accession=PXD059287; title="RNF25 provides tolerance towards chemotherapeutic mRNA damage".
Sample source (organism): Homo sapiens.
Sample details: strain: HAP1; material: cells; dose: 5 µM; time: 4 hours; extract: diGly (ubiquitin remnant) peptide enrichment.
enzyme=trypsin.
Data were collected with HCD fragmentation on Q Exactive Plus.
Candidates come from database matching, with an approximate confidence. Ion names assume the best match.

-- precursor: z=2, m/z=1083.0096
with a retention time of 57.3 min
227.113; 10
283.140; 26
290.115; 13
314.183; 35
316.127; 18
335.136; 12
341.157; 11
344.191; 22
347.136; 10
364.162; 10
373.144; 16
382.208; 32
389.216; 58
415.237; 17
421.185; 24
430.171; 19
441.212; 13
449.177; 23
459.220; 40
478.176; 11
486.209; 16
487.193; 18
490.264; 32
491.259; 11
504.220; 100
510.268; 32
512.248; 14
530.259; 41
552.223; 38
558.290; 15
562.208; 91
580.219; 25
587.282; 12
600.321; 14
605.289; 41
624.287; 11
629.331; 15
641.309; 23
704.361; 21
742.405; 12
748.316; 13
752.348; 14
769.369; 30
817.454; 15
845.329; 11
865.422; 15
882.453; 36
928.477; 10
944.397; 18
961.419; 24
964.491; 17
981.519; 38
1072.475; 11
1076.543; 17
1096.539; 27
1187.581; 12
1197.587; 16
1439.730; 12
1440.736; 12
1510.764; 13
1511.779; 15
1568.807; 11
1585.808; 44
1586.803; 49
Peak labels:
389.216 → y3 +K(gg)AG
490.264 → y4 +T
605.289 → y5 +D
704.361 → y6 +V
817.454 → y7 +L
1076.543 → y9 +MQ
1585.808 → y14
335.136 → b4
449.177 → b6 +GG
580.219 → b7 +M
748.316 → b9 +PA
961.419 → b11 +NV
587.282 → y5-H2O
928.477 → y8-NH3
1187.581 → y10-NH3
562.208 → b7-H2O
845.329 → b10-NH3
944.397 → b11-NH3
421.185 → a6
552.223 → a7
283.140 → int(PAN)
382.208 → int(PANV)
441.212 → int(DTK(gg)-H2O)
459.220 → int(DTK(gg))
510.268 → int(PANVQ)
530.259 → int(DTK(gg)A)
558.290 → int(VDTK(gg))
641.309 → int(PANVQM)
1586.803 → y14 isotope
Peptide: GGYGGGMPANVQMQLVDTK(gg)AG
Posterior probability: 99%
Monoisotopic mass: 2164.0041 Da
Mass error: +0.2 ppm
Matched intensity: 55%
From protein: CDC42 small effector protein 2 (CDC42SE2, Q9NRR3)
Residues: 64-84